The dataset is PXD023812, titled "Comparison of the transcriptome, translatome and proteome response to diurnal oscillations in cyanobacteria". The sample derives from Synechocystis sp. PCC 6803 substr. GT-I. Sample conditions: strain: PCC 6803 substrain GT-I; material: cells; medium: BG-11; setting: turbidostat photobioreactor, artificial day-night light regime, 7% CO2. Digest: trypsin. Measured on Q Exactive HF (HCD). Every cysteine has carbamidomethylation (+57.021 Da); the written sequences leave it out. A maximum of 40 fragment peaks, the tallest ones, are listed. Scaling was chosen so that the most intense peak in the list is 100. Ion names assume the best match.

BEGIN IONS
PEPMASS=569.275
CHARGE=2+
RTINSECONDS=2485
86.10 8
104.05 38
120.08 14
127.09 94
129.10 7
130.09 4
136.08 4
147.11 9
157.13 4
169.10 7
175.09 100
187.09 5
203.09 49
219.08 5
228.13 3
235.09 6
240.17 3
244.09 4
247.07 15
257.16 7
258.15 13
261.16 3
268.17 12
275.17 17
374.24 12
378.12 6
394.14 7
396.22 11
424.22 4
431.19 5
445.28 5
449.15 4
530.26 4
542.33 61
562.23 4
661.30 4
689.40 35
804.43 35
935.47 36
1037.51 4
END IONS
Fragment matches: 104.05 = Imm-M; 120.08 = Imm-F; 129.10 = y1-H2O; 130.09 = y1-NH3; 147.11 = y1; 169.10 = internal-PA; 175.09 = a2; 203.09 = b2; 219.08 = internal-MD-CO; 228.13 = internal-VQ; 247.07 = internal-MD; 257.16 = y2-H2O; 258.15 = y2-NH3; 268.17 = internal-PAV; 275.17 = y2; 374.24 = y3; 378.12 = internal-MMD; 394.14 = internal-MDF; 396.22 = internal-PAVQ; 431.19 = internal-DFPA; 445.28 = y4; 449.15 = b4; 542.33 = y5; 689.40 = y6; 804.43 = y7; 935.47 = y8
Best hit: AMMDFPAVQK (99%)
PTMs: none | Monoisotopic mass: 1136.5358 Da | Matched intensity: 77% | Cleavages seen: 8 of 9 | From protein: Slr0244 protein (slr0244, P72700) | Taxon: Synechocystis sp. | Neutral mass: 1136.535 Da | Residues the ladder does not order: A1-M2